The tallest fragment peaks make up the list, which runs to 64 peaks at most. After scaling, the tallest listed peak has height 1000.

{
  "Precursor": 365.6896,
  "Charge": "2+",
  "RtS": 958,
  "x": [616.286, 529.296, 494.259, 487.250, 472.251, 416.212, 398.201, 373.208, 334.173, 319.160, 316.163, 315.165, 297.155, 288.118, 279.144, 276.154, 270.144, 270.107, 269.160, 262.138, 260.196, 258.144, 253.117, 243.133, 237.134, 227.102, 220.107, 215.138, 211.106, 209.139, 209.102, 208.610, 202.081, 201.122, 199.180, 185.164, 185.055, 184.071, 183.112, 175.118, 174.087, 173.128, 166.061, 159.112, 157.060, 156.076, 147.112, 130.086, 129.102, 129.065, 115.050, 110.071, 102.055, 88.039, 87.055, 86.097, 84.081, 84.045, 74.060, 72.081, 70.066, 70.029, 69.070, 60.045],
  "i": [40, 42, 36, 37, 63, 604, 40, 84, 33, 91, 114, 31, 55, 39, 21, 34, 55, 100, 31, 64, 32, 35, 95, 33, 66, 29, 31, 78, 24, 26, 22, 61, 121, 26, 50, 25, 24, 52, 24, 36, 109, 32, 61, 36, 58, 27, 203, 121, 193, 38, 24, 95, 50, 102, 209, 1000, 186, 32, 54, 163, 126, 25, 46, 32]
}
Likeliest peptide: NSIPGDK - 99%
Modified residues: none; Elemental formula: C30H51N9O12; Precursor error: -1.5 ppm; Backbone bonds with an ion: 5 of 6; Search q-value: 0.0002; Source protein: Serine hydroxymethyltransferase, cytosolic (SHM2, P37291); Protein positions: 378-384; Measured neutral mass: 729.365 Da; Residues whose order the peaks leave open: N1-S2
Ion assignments: 60.05: imm(S); 70.07: imm(P); 84.08: imm(K-NH3); 86.10: imm(L/I); 87.06: a1; 88.04: imm(D); 129.10: y1-H2O; 130.09: y1-NH3; 147.11: y1; 173.13: internal SI-CO; 174.09: a2; 183.11: internal SI-H2O; 184.07: b2-H2O; 185.06: b2-NH3; 201.12: internal SI; 202.08: b2; 208.61: y4++; 262.14: y2; 270.11: internal PGD; 297.16: b3-H2O; 315.17: b3; 319.16: y3; 398.20: y4-H2O; 416.21: y4; 529.30: y5

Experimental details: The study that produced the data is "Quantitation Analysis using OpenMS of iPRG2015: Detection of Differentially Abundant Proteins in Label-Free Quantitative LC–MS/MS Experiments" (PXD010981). The sample is from Saccharomyces cerevisiae. Sample details: strain: S288c (ATCC 204508); material: tryptic digest of whole cells with spiked-in protein digests; spike-in mixture: sample 1. Proteolysis was carried out with trypsin. Acquisition details: instrument Q Exactive, fragmentation HCD.